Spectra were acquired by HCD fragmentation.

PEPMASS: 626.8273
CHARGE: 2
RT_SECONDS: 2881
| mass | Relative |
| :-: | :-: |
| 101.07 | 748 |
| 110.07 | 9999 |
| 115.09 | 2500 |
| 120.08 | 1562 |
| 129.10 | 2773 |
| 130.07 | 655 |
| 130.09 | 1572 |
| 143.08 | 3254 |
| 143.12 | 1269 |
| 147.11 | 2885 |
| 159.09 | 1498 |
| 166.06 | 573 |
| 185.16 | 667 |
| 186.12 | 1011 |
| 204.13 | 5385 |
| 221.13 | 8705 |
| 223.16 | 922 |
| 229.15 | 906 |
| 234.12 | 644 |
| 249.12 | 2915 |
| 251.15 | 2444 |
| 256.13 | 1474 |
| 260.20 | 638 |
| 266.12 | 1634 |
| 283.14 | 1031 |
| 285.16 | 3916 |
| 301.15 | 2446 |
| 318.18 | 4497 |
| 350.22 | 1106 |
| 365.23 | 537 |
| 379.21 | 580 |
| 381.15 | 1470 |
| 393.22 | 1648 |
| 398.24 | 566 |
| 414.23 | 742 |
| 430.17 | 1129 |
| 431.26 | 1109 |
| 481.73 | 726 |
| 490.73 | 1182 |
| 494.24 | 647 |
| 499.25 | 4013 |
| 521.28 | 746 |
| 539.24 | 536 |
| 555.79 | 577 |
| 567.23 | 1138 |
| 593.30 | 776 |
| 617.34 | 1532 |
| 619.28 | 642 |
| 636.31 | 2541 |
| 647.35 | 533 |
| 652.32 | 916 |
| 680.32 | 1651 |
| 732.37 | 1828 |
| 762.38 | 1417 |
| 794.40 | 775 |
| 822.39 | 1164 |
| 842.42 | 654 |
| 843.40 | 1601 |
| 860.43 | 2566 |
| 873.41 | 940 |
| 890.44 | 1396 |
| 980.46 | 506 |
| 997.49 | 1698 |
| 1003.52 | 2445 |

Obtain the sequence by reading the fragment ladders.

The precursor ion at m/z 626.8273 carries charge 2+, so its neutral mass is 1251.640 Da.

y fragments, read from the C-terminus, starting with one water and one proton (19.018):
y1 147.11: +128.09 = K
y2 204.13: +57.02 = G
y3 318.18: +114.05 = N
y4 431.26: +113.08 = L/I
y5 617.34: +186.08 = W
y6 732.37: +115.03 = D
y7 860.43: +128.06 = Q
y8 997.49: +137.06 = H
Going from the last y ion to the whole peptide (MH+): 255.16 = possibly R + V

b ions, from the N-terminus, starting at a proton (1.007):
b? 143.08: +142.07 = perhaps A + A
b? 393.22: +250.14 = possibly H + L/I
b? 521.28: +128.06 = Q
b? 636.31: +115.03 = D
b? 822.39: +186.08 = W

From b 143.08, y 997.49 and the neutral mass: 113.08 = L/I

Result: <gap 142.07>LHQDWLNGK, incomplete where a mass is shown. L is written for L/I.

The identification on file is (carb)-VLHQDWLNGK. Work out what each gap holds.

Gap 142.07 -> (carb)-V (142.074)
Calculated mass 1251.636 Da; observed 1251.640 Da.

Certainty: high
Peak identities: imm. H (110.07); y(2) (204.13); y(3) (318.18); y(8)++ (499.25); internal LNG (285.16); b(1) (143.08); y(1) (147.11); y(1)-H2O (129.10); y(7) (860.43); b(5) (636.31); a(1) (115.09); y(3)-NH3 (301.15); internal LH (251.15); y(6) (732.37); y(8) (997.49); b(3) (393.22); internal HQ (266.12); y(7)-NH3 (843.40); y(1)-NH3 (130.09); y(5) (617.34); imm. W (159.09); internal HQD (381.15); y(8)-NH3++ (490.73); b(6) (822.39); internal HQDW (567.23); internal QDW (430.17); y(4) (431.26); y(2)-H2O (186.12); internal LH-CO (223.16); imm. Q (101.07); b(4) (521.28); y(4)-NH3 (414.23); y(7)-H2O (842.42); internal LHQD (494.24); b(5)-NH3 (619.28); internal LHQ (379.21); y(9)++ (555.79); a(3) (365.23); y(8)-NH3 (980.46)
Likely co-fragmented peptide: TFLQDNSWIK/2 at m/z 626.32, with b(2) (249.12); y(2) (260.20); y(5) (647.35); y(6) (762.38); y(7) (890.44); y(8) (1003.52)